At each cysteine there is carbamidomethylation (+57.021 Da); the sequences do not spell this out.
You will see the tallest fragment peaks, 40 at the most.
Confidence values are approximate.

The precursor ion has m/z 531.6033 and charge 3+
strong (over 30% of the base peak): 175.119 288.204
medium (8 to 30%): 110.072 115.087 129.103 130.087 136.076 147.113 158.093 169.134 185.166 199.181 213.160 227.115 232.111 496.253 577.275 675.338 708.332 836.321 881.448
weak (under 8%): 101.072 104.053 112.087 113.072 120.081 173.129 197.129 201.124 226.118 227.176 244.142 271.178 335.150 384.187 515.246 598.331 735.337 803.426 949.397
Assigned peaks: 175.12: y1, 675.34: y12(2+), 227.12: b2-17, 496.25: y4, 708.33: y6, 577.28: y10(2+), 158.09: y1-17, 136.08: imm(Y), 104.05: imm(M), 598.33: b6, 112.09: imm(R-17), 244.14: b2
Sequence: SRPVSAMRPDGTYR
P(correct): 0.90
Chemical formula: C66H109N23O21S
Precursor error: -0.5 ppm
Intensity explained: 33%
Backbone bonds with an ion: 6 of 13
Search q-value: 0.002
Source protein: PWWP domain-containing protein (crf4-3, Q7SH45)
Organism: Neurospora crassa
Neutral mass: 1591.788 Da

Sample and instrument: Organism(s): Neurospora crassa. Recorded for this sample: strain: FGSC 2489; genotype: wild type; medium: Vogel's salts, pre-grown on 2% sucrose; treatment: D-xylose; dose: 2 mM; time: 2 minute. Enzymatic digestion was performed using trypsin. The mass spectrometer used for acquisition was Q Exactive.